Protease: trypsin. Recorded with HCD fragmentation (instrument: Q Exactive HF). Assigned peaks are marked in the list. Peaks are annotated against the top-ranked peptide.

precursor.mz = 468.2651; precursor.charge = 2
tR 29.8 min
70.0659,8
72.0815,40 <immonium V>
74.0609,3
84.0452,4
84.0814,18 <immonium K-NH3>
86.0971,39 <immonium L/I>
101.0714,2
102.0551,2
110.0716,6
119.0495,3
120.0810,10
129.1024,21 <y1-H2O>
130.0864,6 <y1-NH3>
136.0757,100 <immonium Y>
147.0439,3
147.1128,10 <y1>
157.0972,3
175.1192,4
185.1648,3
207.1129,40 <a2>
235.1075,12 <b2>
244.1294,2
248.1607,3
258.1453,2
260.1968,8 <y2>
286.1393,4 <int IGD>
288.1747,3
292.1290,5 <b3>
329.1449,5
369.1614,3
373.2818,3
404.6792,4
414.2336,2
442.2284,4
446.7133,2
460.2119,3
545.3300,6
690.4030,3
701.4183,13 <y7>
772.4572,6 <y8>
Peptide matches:
- YAGIGDVIK: fairly high
Molecular formula: C43H70N10O13
Monoisotopic mass: 934.5124 Da
Error: +3.5 ppm
Bonds covered: 5 of 8
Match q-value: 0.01
Measured neutral mass: 934.516 Da